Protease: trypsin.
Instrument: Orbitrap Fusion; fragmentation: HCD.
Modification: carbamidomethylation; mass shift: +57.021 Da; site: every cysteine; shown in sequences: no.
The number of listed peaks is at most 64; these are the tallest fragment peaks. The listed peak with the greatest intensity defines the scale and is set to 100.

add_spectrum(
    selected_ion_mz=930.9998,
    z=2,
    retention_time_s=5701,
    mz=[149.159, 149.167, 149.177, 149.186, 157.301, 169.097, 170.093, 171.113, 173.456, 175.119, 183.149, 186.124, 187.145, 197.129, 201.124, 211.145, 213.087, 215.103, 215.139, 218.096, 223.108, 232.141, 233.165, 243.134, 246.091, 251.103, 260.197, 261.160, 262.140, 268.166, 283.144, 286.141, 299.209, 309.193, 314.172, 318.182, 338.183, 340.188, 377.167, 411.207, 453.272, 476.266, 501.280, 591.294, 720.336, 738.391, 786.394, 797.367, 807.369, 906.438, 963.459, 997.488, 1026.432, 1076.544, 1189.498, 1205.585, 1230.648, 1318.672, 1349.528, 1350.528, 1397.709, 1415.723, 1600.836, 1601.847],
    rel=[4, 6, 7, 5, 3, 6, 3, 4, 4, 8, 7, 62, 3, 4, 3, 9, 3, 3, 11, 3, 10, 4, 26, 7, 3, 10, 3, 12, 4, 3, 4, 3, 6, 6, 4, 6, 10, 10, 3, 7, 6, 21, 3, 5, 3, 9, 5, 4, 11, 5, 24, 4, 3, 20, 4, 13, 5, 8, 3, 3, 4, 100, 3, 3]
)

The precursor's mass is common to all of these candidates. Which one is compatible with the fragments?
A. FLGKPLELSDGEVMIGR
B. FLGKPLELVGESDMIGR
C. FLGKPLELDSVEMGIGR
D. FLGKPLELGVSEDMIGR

D, that is, FLGKPLELGVSEDMIGR.

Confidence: very high
Fragment matches: 1415.723 = y13; 186.124 = int(GK); 233.165 = a2; 963.459 = y9; 476.266 = y4; 1076.544 = y10; 1205.585 = y11; 261.160 = b2; 807.369 = y7; 340.188 = int(PLE); 211.145 = int(PL); 175.119 = y1; 1318.672 = y12; 183.149 = int(PL-CO); 318.182 = b3; 299.209 = int(LGK); 453.272 = int(PLEL); 591.294 = y5; 906.438 = y8; 1397.709 = y13-H2O; 171.113 = int(LG); 232.141 = y2; 1601.847 = y15 13C; 720.336 = y6; 1600.836 = y15
Looks chimeric with: ELAFYNQSLTGYVDDK (2+), giving 243.134 = b2; 262.140 = y2; 314.172 = b3; 377.167 = y3; 797.367 = y7; 997.488 = y9